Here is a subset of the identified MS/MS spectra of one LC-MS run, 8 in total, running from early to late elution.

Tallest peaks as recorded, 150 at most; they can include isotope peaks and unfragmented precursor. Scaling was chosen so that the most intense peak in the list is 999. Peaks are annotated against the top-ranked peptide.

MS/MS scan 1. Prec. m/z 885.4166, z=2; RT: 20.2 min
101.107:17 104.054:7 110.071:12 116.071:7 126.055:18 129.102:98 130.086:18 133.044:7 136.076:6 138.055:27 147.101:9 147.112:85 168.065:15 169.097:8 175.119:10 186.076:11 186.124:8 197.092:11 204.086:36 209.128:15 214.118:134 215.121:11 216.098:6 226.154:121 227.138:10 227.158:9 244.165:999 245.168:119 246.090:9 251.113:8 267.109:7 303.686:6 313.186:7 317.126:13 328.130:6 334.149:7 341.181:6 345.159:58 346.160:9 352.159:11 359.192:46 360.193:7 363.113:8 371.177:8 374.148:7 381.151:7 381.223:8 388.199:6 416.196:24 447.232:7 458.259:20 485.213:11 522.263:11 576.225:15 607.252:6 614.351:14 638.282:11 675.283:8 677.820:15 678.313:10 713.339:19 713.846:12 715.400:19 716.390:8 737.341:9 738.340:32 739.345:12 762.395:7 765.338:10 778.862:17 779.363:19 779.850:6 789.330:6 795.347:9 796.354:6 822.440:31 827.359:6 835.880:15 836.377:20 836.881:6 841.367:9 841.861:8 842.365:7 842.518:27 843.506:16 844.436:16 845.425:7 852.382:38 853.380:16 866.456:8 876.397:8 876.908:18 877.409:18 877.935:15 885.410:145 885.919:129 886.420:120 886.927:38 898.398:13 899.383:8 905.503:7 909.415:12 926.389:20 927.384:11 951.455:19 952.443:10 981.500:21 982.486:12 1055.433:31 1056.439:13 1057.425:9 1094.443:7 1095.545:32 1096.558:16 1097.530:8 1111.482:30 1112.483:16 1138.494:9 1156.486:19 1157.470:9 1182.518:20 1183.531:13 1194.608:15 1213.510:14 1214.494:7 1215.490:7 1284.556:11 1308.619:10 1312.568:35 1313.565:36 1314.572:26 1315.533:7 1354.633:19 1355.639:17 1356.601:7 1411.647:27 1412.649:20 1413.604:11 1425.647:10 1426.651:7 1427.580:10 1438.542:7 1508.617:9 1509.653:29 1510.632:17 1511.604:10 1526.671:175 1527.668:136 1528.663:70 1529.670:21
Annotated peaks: 147.11 = y1, 244.17 = y2, 359.19 = y3, 458.26 = y4, 614.35 = y6, 715.40 = y7, 844.44 = y8, 981.50 = y9, 1095.55 = y10, 1194.61 = y11, 1354.63 = y12, 677.82 = y12++, 713.34 = y13++, 778.86 = y14++, 835.88 = y15++, 214.12 = b2, 345.16 = b3, 416.20 = b4, 576.23 = b5, 675.28 = b6, 789.33 = b7, 926.39 = b8, 1055.43 = b9, 1156.49 = b10, 1213.51 = b11, 607.25 = b11++, 1312.57 = b12, 1411.65 = b13, 1526.67 = b14, 129.10 = y1-H2O, 130.09 = y1-NH3, 226.15 = y2-H2O, 227.14 = y2-NH3, 341.18 = y3-H2O, 827.36 = y15-NH3++, 197.09 = b2-NH3, 328.13 = b3-NH3, 1138.49 = b10-H2O, 1509.65 = b14-NH3, 186.12 = a2, 388.20 = a4, 898.40 = a8, 876.40 = precursor-H2O++, 876.91 = precursor-NH3++, 246.09 = internal NM, 267.11 = internal HE, 317.13 = internal NMA, 363.11 = internal MAC(cam), 374.15 = internal C(cam)VN, 381.15 = internal NHE, 101.11 = K immonium, 104.05 = M immonium, 110.07 = H immonium, 133.04 = C(cam) immonium, 215.12 = b2 iso1, 227.16 = y2-H2O iso1, 245.17 = y2 iso1, 346.16 = b3 iso1, 360.19 = y3 iso1, 713.85 = y13++ iso1, 779.36 = y14++ iso1, 836.38 = y15++ iso1, 836.88 = y15++ iso2, 877.41 = precursor-NH3++ iso1, 1056.44 = b9 iso1, 1096.56 = y10 iso1, 1313.57 = b12 iso1, 1314.57 = b12 iso2, 1355.64 = y12 iso1, 1412.65 = b13 iso1, 1527.67 = b14 iso1, 1528.66 = b14 iso2, 1529.67 = b14 iso3
Plausible peptides:
- VNMAC(cam)VNHETGVVDPK, probability 0.99
Bond coverage: 15 of 15; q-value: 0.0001; Order taken from the database: none

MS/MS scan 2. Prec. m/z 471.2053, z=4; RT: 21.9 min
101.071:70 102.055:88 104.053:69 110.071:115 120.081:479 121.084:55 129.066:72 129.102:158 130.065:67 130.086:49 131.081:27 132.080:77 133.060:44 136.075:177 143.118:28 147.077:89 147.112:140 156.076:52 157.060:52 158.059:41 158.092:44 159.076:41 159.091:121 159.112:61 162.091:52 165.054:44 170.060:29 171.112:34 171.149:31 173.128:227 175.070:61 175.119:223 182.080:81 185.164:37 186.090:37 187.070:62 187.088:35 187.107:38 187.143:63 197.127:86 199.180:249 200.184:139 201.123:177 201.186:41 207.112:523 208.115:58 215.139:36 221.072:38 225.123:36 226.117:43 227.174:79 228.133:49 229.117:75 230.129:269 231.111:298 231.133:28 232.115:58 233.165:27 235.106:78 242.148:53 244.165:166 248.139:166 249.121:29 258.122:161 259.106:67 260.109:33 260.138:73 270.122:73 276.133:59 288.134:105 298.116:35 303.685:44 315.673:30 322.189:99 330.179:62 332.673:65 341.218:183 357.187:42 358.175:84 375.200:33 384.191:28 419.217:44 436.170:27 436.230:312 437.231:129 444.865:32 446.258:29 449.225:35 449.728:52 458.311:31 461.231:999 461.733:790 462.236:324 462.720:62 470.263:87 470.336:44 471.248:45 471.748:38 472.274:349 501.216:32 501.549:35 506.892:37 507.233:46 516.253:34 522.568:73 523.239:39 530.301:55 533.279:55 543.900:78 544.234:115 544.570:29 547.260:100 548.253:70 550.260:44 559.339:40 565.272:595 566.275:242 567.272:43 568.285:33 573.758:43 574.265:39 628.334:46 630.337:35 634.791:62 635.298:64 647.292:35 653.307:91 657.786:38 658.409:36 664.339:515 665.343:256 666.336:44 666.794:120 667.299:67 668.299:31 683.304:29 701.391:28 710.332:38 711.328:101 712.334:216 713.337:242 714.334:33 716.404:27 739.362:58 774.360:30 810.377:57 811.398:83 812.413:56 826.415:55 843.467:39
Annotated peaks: 175.12 = y1, 550.26 = y4, 774.36 = y6, 516.25 = y8++, 573.76 = y9++, 666.79 = y11++, 444.87 = y11+++, 506.89 = y12+++, 235.11 = b2, 158.09 = y1-NH3, 634.79 = y11-CH4SO++, 657.79 = y11-H2O++, 207.11 = a2, 102.06 = E immonium, 104.05 = M immonium, 110.07 = H immonium, 120.08 = F immonium, 159.09 = W immonium, 121.08 = F immonium iso1, 208.12 = a2 iso1, 574.27 = y9++ iso1, 635.30 = y11-CH4SO++ iso1, 667.30 = y11++ iso1
Plausible peptides:
- SFEWGEDKESHDM(ox)LR, probability 0.90
Bond coverage: 8 of 14; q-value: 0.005; From protein: Stress-response A/B barrel domain-containing protein At5g22580 (At5g22580, Q9FK81); Location: 39-53; Organism: Arabidopsis thaliana; Order taken from the database: S1-F2, G5-E6, K8-E9, S10-H11, D12-L14

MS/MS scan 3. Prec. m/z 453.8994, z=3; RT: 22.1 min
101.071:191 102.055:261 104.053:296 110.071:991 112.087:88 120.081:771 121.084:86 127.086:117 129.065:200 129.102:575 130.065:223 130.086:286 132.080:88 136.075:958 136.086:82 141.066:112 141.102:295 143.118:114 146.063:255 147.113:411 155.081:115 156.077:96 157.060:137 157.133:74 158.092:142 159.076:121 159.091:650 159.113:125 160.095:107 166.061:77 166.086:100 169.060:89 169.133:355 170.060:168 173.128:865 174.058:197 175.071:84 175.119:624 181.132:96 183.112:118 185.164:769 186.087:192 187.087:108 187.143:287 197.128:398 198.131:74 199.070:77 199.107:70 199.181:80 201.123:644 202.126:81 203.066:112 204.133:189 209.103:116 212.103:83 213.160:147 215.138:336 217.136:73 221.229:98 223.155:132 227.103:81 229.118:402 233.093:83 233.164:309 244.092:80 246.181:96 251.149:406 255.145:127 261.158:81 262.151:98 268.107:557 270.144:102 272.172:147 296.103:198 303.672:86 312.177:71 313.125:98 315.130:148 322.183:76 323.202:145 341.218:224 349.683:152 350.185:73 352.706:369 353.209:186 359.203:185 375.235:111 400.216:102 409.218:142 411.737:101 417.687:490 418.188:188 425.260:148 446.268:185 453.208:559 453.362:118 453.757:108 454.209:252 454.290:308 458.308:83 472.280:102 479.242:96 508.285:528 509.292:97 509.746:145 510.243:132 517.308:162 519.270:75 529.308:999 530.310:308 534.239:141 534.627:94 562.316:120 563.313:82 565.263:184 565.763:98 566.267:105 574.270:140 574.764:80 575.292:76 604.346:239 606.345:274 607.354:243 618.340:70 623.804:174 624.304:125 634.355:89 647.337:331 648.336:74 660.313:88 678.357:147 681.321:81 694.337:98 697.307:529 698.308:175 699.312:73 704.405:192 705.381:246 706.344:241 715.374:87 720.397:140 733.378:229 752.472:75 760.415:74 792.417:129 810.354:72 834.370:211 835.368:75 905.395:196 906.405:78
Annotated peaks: 175.12 = y1, 534.24 = y4, 697.31 = y5, 834.37 = y6, 417.69 = y6++, 905.40 = y7, 509.75 = y8++, 574.27 = y9++, 623.80 = y10++, 213.16 = b2, 158.09 = y1-NH3, 565.26 = y9-H2O++, 185.16 = a2, 102.06 = E immonium, 104.05 = M immonium, 110.07 = H immonium, 112.09 = R-NH3 immonium, 136.08 = Y immonium, 418.19 = y6++ iso1, 565.76 = y9-H2O++ iso1, 566.27 = y9-H2O++ iso2, 624.30 = y10++ iso1, 698.31 = y5 iso1, 699.31 = y5 iso2, 835.37 = y6 iso1, 906.41 = y7 iso1
Plausible peptides:
- IVEIAHYNMNR, probability 0.98
Bond coverage: 8 of 10; Order taken from the database: N8-N10
Likely co-fragmented peptide: SDPVVSFR (2+, m/z 453.74): 203.07 = b2, 409.22 = y3, 508.29 = y4, 607.35 = y5, 704.41 = y6

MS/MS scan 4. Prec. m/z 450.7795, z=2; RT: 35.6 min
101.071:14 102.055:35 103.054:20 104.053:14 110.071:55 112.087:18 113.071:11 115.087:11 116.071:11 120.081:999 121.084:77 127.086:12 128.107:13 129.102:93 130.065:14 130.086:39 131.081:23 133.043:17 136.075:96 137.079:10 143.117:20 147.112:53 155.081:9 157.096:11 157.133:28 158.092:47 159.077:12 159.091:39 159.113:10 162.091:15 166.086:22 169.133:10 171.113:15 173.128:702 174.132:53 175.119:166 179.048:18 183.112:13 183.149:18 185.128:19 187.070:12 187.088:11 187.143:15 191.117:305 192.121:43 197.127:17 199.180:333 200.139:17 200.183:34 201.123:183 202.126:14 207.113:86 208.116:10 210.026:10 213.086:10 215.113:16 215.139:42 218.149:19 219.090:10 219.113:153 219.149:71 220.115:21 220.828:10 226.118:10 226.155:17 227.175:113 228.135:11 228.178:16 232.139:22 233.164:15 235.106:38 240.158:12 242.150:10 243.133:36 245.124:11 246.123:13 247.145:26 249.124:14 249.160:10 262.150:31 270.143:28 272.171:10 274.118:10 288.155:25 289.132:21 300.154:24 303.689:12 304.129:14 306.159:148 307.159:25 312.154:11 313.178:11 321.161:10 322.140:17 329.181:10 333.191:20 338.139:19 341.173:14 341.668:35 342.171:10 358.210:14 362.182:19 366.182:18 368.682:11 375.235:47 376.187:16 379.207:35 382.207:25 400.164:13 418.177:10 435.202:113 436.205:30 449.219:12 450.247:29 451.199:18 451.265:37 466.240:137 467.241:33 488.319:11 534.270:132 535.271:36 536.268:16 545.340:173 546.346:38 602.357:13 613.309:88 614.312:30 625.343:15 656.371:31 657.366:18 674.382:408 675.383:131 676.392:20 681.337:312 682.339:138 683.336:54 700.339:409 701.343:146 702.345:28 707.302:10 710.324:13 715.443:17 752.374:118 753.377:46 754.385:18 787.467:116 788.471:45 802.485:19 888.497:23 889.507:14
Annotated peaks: 175.12 = y1, 262.15 = y2, 375.24 = y3, 488.32 = y4, 545.34 = y5, 674.38 = y6, 787.47 = y7, 227.18 = b2, 158.09 = y1-NH3, 245.12 = y2-NH3, 358.21 = y3-NH3, 656.37 = y6-H2O, 329.18 = y6-NH3++, 199.18 = a2, 300.15 = internal LEG, 102.06 = E immonium, 112.09 = R-NH3 immonium, 200.18 = a2 iso1, 228.18 = b2 iso1, 546.35 = y5 iso1, 675.38 = y6 iso1, 676.39 = y6 iso2, 788.47 = y7 iso1
Plausible peptides:
- ILEGLLSR, probability 0.99
Bond coverage: 7 of 7; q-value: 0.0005; Order taken from the database: none
Likely co-fragmented peptide: FAFVEMR (2+, m/z 450.23): 219.11 = b2, 306.16 = y2, 366.18 = b3, 435.20 = y3, 534.27 = y4, 681.34 = y5, 752.37 = y6

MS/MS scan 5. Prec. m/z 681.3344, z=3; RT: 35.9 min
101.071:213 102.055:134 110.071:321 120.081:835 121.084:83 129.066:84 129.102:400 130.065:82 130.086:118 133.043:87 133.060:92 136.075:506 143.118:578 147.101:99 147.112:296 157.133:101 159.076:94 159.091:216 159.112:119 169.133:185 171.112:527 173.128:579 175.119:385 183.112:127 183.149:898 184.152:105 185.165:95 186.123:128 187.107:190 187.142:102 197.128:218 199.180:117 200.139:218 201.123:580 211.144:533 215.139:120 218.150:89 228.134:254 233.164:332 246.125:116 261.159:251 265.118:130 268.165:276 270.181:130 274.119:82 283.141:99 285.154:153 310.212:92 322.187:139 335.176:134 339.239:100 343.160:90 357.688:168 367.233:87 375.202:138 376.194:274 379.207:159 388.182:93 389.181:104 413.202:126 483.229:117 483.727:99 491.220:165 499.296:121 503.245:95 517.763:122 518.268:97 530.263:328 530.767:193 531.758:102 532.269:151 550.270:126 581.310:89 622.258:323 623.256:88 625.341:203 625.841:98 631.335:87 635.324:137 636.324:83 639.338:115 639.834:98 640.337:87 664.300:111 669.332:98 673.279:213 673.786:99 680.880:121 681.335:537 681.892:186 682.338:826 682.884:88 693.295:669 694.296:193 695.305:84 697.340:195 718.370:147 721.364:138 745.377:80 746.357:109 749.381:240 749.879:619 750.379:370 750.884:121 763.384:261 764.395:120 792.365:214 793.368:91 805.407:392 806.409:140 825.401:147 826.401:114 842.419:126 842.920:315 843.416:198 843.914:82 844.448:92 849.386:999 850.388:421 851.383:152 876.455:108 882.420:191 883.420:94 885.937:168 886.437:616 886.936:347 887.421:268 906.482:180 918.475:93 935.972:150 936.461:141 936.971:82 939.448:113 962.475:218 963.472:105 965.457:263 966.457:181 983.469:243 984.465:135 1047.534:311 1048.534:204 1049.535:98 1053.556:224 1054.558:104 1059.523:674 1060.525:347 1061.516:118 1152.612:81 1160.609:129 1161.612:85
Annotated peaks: 175.12 = y1, 376.19 = y3, 491.22 = y4, 622.26 = y5, 693.30 = y6, 792.37 = y7, 849.39 = y8, 962.48 = y9, 1059.52 = y10, 530.26 = y10++, 322.19 = b3, 379.21 = b4, 550.27 = b6, 697.34 = b7, 825.40 = b8, 413.20 = b8++, 882.42 = b9, 983.47 = b10, 532.27 = b6-H2O, 965.46 = b10-H2O, 483.23 = b10-H2O++, 531.76 = b11-H2O++, 157.13 = a2, 681.34 = precursor+++, 228.13 = internal GVA, 268.17 = internal PIG, 270.18 = internal IGV, 367.23 = internal PIGV, 101.07 = Q immonium, 110.07 = H immonium, 120.08 = F immonium, 121.08 = F immonium iso1, 483.73 = b10-H2O++ iso1, 530.77 = y10++ iso1, 623.26 = y5 iso1, 694.30 = y6 iso1, 695.31 = y6 iso2, 793.37 = y7 iso1, 826.40 = b8 iso1, 850.39 = y8 iso1, 883.42 = b9 iso1, 963.47 = y9 iso1, 966.46 = b10-H2O iso1, 984.47 = b10 iso1, 1060.53 = y10 iso1
Plausible peptides:
- ALHGGNFQGTPIGVAMDNSR, probability 0.99
Bond coverage: 15 of 19; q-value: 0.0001; Order taken from the database: A1-H3, G5-N6, N18-S19

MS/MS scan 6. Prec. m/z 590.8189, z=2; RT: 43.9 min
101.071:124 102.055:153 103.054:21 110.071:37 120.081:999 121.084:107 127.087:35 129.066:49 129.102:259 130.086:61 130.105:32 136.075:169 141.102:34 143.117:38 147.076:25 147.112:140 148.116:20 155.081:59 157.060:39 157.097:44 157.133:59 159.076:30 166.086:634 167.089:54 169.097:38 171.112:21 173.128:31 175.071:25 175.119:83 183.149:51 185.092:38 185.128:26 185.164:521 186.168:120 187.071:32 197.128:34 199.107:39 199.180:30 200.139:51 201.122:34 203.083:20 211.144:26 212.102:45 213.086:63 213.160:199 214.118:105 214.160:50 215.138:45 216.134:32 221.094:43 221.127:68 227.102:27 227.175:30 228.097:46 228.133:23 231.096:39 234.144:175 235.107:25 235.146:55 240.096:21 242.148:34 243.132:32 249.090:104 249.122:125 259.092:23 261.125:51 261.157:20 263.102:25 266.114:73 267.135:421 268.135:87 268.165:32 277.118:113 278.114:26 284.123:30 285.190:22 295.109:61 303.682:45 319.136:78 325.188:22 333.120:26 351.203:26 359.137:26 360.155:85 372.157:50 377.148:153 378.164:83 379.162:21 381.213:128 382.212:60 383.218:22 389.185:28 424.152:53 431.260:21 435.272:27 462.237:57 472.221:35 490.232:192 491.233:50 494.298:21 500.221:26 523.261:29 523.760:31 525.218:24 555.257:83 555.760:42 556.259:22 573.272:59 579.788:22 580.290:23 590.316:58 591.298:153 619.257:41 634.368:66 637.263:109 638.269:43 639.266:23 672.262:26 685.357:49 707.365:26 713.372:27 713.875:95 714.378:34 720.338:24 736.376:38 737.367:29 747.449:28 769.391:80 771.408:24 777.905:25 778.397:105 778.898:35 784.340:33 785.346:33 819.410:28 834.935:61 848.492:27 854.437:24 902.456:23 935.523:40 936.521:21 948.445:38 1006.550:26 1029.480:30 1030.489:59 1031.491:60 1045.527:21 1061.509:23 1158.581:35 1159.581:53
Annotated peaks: 175.12 = y1, 435.27 = y3, 634.37 = y5, 747.45 = y6, 848.49 = y7, 935.52 = y8, 1006.55 = y9, 175.07 = b2, 157.06 = b2-H2O, 228.10 = b3-H2O, 147.08 = a2, 101.07 = Q immonium, 120.08 = F immonium, 121.08 = F immonium iso1, 936.52 = y8 iso1
Plausible peptides:
- SSASTLAQFLR, probability 0.99
Bond coverage: 7 of 10; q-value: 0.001; Order taken from the database: A7-Q8, F9-L10

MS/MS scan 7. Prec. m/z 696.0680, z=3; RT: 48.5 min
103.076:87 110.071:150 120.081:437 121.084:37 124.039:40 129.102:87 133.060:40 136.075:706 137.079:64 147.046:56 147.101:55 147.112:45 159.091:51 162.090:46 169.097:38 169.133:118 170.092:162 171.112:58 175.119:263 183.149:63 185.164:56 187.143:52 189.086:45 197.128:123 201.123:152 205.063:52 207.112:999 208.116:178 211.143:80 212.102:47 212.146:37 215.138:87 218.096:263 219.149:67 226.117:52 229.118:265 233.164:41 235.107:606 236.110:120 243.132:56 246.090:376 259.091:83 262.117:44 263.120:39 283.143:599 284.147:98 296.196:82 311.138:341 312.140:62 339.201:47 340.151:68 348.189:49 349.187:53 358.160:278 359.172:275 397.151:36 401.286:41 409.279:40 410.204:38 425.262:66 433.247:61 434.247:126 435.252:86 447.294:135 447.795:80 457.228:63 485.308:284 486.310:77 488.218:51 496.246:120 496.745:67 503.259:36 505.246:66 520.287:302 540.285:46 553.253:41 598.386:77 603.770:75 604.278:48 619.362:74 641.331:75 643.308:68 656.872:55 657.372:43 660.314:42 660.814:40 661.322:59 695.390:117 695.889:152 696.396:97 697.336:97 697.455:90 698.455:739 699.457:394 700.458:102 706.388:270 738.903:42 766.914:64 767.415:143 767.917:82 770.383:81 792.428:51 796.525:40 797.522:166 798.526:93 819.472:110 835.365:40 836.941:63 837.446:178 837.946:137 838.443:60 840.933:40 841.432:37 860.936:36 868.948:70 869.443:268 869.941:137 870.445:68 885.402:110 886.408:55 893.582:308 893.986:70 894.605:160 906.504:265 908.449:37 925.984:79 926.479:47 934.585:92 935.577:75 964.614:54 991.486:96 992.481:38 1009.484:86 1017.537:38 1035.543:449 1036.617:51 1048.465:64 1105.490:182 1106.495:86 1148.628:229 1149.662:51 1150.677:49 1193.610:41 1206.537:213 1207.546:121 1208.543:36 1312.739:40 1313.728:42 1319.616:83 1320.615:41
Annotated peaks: 147.11 = y1, 485.31 = y4, 598.39 = y5, 796.53 = y7, 893.58 = y8, 447.29 = y8++, 964.61 = y9, 189.09 = b2, 643.31 = b6, 908.45 = b9, 1009.48 = b10, 505.25 = b10++, 1193.61 = b12, 129.10 = y1-H2O, 819.47 = y16-NH3++, 410.20 = b8-H2O++, 991.49 = b10-H2O, 496.25 = b10-H2O++, 792.43 = b16-H2O++, 447.80 = y8++ iso1, 486.31 = y4 iso1, 496.75 = b10-H2O++ iso1, 992.48 = b10-H2O iso1
Plausible peptides:
- STDKPNPPATIAPVVLPQLK, probability 0.90
Bond coverage: 10 of 19; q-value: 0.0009; Order taken from the database: S1-T2, D3-N6, P7-A9, P17-L19
Likely co-fragmented peptide: YFVEEVITGYDETDLHR (3+, m/z 696.00): 175.12 = y1, 311.14 = b2, 425.26 = y3, 540.29 = y4, 641.33 = y5, 885.40 = y7, 1048.47 = y8, 1105.49 = y9, 1206.54 = y10, 1319.62 = y11

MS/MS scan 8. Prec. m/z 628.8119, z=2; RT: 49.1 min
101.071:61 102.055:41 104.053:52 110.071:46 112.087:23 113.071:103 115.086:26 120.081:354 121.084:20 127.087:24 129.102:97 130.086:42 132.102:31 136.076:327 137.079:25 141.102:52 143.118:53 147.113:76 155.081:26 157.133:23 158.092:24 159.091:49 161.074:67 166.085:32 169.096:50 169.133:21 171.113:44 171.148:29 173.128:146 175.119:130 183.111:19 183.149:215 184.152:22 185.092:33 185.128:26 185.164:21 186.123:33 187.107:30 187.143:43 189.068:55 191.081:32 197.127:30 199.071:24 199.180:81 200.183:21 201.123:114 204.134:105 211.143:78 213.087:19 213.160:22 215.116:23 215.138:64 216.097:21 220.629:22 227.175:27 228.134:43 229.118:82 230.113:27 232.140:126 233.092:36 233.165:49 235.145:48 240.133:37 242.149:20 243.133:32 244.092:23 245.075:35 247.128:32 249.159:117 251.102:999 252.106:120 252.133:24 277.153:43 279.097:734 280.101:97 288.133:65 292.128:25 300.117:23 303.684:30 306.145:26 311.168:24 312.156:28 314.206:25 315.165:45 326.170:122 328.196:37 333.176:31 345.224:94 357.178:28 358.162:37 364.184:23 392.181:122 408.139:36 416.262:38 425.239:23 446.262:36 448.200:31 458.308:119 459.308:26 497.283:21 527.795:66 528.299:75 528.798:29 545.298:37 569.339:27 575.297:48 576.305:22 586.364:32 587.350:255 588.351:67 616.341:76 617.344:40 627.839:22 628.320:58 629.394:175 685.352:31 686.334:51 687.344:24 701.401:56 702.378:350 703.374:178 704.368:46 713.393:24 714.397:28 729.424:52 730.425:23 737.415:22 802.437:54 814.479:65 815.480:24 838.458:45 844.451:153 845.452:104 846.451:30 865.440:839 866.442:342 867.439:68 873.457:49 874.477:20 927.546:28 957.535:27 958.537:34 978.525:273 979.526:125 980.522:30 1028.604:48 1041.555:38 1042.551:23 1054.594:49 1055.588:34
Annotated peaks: 175.12 = y1, 232.14 = y2, 345.22 = y3, 458.31 = y4, 587.35 = y5, 702.38 = y6, 865.44 = y7, 978.53 = y8, 279.10 = b2, 392.18 = b3, 158.09 = y1-NH3, 215.12 = y2-NH3, 328.20 = y3-NH3, 569.34 = y5-H2O, 685.35 = y6-NH3, 251.10 = a2, 364.18 = a3, 143.12 = internal LG-CO, 171.11 = internal LG, 199.18 = internal LL-CO, 215.14 = internal EL-CO, 227.18 = internal LL, 243.13 = internal EL, 245.08 = internal DE, 249.16 = internal YI-CO, 277.15 = internal YI, 358.16 = internal DEL, 408.14 = internal YDE, 102.06 = E immonium, 112.09 = R-NH3 immonium, 136.08 = Y immonium, 137.08 = Y immonium iso1, 200.18 = internal LL-CO iso1, 252.11 = a2 iso1, 280.10 = b2 iso1, 459.31 = y4 iso1, 588.35 = y5 iso1, 866.44 = y7 iso1, 867.44 = y7 iso2, 979.53 = y8 iso1, 980.52 = y8 iso2
Plausible peptides:
- DYIYDELLGR, probability 0.99
Bond coverage: 8 of 9; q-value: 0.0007; Order taken from the database: D1-Y2

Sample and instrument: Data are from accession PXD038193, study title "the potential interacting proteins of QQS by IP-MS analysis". This one is from Arabidopsis thaliana. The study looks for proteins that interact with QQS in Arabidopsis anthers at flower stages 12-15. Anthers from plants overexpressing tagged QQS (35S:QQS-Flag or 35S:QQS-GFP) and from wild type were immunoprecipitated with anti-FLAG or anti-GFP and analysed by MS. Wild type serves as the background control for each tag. Anthers at flower stages 12-15 were collected; proteins were immunoprecipitated via the FLAG or GFP tag and analysed by LC-MS/MS on an LTQ instrument. The proteins underwent trypsin digestion. Instrument and fragmentation method: LTQ, HCD.